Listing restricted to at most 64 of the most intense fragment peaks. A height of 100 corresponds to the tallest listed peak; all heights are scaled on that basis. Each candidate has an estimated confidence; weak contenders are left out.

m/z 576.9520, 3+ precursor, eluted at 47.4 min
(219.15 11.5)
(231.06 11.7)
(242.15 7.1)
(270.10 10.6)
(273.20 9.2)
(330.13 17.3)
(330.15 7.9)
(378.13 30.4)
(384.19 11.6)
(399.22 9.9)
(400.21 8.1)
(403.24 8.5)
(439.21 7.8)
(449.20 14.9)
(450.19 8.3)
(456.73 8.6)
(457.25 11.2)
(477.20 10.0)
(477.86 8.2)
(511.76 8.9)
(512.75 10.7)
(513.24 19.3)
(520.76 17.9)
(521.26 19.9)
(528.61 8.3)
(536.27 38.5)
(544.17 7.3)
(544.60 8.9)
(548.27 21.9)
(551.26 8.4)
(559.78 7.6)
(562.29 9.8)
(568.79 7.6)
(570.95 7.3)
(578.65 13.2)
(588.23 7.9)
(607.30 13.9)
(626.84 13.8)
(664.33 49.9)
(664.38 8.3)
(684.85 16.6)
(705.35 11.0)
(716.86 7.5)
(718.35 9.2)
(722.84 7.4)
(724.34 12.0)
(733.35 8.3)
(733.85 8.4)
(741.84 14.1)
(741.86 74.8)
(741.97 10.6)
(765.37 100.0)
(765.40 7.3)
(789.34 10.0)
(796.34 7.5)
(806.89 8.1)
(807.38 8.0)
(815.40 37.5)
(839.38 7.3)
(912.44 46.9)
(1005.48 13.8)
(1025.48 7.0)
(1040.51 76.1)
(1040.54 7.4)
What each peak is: 399.22: y3 +SHR; 536.27: y4 +H; 607.30: y5 +A; 664.33: y6 +G; 765.37: y7 +T; 912.44: y8 +F; 456.73: y8++; 1040.51: y9 +Q; 520.76: y9++; 626.84: y11++ +VI; 741.86: y13++ +DD; 815.40: y14++ +F; 477.20: b4; 511.76: y9-H2O++; 568.79: y10-NH3++; 733.35: y13-NH3++; 806.89: y14-NH3++; 219.15: a2; 449.20: a4; 570.95: prec-H2O+++; 231.06: DD internal; 242.15: IQ internal; 330.13: DDV internal; 378.13: FDD internal; 521.26: y9++ isotope; 733.85: y13-NH3++ isotope
Interpretation: VFDDVIQFTGAHSHR
Confidence: secure, 99%
Modified residues: none | Molecular formula: C77H113N23O23 | Calculated monoisotopic mass: 1727.8380 Da | Error: -2.2 ppm | Intensity explained: 63% | Neutral mass: 1727.834 Da | Specificity: one end was not made by the enzyme

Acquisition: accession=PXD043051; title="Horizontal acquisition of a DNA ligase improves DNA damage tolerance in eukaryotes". The sample was obtained from Adineta vaga. The enzyme used for digestion was trypsin. The measurements were made on timsTOF Pro.